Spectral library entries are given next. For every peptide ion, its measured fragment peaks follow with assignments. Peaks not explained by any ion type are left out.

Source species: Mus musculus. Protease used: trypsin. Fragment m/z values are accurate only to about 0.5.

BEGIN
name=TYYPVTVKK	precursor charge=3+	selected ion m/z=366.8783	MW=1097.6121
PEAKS
237.08; 232 (a2)
265.05; 141 (b2)
336.22; 52 (y6++)
417.86; 1000 (y7++)
475.33; 33 (y4)
499.44; 130 (y8++)
END
Chance of being right: 0.99